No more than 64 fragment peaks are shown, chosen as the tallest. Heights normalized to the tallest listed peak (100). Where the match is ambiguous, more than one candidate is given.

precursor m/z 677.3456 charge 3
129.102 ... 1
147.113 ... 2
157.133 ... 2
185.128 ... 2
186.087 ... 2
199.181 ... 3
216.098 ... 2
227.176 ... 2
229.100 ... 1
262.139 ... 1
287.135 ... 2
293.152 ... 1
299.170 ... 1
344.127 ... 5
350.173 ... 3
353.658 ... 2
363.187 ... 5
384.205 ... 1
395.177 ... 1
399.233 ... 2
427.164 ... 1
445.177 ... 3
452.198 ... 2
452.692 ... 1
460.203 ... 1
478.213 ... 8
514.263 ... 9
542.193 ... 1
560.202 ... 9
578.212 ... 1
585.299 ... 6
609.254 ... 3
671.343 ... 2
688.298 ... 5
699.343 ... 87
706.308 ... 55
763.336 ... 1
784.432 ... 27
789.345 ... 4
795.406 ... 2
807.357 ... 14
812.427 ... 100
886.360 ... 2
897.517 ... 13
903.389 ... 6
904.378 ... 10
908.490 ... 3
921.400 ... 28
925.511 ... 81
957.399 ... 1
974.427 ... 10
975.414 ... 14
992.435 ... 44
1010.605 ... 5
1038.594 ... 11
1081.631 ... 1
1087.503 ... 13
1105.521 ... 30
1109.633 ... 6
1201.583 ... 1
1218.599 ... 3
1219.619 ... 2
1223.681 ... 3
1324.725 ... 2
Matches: {"RIEN[Deamidated]ANILIANTPMDTDK": "good"}
Modifications: deamidation on N4; Theoretical neutral mass: 2029.0150 Da; Bonds covered: 15 of 17; Precursor neutral mass: 2029.015 Da
Peak identities:
  129.10 y1-18
  147.11 y1
  157.13 int. IA-28
  185.13 int. IA
  186.09 int. AN
  199.18 int. IL-28
  216.10 int. NT
  227.18 int. IL
  229.10 int. PM
  262.14 y2
  287.14 int. ANT
  293.15 b5^2
  299.17 int. ANI
  344.13 int. PMD
  350.17 b6^2
  353.66 y6^2
  363.19 y3
  395.18 y7-18^2
  399.23 b3
  445.18 int. TPMD
  452.20 y8-18^2
  452.69 y8-17^2
  460.20 y4-18
  478.21 y4
  514.26 b4
  560.20 int. PMDTD
  585.30 b5
  609.25 y5
  671.34 parent-18^3
  688.30 y6-18
  699.34 b6
  706.31 y6
  784.43 a7
  789.35 y7-18
  795.41 b7-17
  807.36 y7
  812.43 b7
  897.52 a8
  903.39 y8-18
  904.38 y8-17
  908.49 b8-17
  921.40 y8
  925.51 b8
  974.43 y9-18
  975.41 y9-17
  992.44 y9
  1010.61 a9
  1038.59 b9
  1081.63 a10
  1087.50 y10-18
  1105.52 y10
  1109.63 b10
  1201.58 y11-17
  1218.60 y11
  1223.68 b11
  1324.73 b12

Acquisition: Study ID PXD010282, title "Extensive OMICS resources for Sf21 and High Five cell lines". The study's record names Spodoptera frugiperda and Trichoplusia ni. The sample: strain: High Five; material: cells; extract: tryptic peptides, high pH reversed-phase prefractionated; method: MaxQuant Andromeda peak list, HCD FTMS. Enzymatic digestion was performed using trypsin. Fragment m/z values are singly charged equivalents where a charge could be assigned, and as recorded otherwise.